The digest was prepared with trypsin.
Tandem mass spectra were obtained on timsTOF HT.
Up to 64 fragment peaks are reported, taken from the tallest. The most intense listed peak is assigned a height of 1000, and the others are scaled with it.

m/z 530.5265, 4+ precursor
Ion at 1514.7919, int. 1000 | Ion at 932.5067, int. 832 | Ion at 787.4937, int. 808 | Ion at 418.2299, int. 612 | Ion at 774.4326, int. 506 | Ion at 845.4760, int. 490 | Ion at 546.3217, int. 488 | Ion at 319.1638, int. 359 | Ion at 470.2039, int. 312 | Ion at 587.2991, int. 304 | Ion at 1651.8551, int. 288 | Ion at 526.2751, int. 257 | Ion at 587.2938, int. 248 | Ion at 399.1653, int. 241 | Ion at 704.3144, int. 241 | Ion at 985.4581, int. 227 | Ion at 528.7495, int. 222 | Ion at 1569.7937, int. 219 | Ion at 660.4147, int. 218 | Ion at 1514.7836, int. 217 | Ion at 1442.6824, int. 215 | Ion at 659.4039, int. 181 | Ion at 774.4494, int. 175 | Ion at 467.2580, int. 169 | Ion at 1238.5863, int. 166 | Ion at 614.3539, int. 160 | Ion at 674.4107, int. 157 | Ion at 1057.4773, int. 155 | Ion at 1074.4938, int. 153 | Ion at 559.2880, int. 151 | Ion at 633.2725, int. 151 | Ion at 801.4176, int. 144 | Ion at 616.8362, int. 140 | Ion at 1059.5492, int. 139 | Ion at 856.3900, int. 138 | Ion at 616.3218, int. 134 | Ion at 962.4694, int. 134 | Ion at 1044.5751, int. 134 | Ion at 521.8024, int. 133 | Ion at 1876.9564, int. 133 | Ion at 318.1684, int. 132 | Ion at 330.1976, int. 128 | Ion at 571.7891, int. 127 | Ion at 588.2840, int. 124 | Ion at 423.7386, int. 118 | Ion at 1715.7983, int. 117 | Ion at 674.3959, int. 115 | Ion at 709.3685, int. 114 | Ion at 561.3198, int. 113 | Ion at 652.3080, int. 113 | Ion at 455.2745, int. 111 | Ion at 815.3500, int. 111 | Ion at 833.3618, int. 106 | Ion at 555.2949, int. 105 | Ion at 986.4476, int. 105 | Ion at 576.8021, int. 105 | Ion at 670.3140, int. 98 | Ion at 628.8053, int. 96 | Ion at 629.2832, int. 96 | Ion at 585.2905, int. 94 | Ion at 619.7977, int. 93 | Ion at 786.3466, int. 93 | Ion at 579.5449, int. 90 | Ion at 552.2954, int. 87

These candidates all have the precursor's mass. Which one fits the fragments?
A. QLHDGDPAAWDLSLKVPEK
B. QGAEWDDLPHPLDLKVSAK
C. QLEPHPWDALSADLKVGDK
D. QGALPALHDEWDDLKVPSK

C = QLEPHPWDALSADLKVGDK. Totals of matched b and y ions: 0 for A, 2 for B, 12 for C and 1 for D.

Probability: 0.99
Peak annotations: {"319.16": "y3+", "418.23": "y4+", "546.32": "y5+", "659.40": "y6+", "774.43": "y7+", "845.48": "y8+", "932.51": "y9+", "616.32": "y12++", "709.37": "y13++", "1514.78": "y14+", "1651.86": "y15+", "1074.49": "b9+", "587.29": "b5-H2O+", "588.28": "b5-NH3+", "985.46": "b8-H2O+", "986.45": "b8-NH3+", "1057.48": "b9-NH3+", "528.75": "b9-H2O++", "585.29": "b10-H2O++", "628.81": "b11-H2O++", "1442.68": "b13-H2O+", "526.28": "precursor-NH3++++", "399.17": "internal PWD", "470.20": "internal PWDA", "633.27": "internal PHPWD", "670.31": "internal PWDALS", "704.31": "internal PHPWDA"}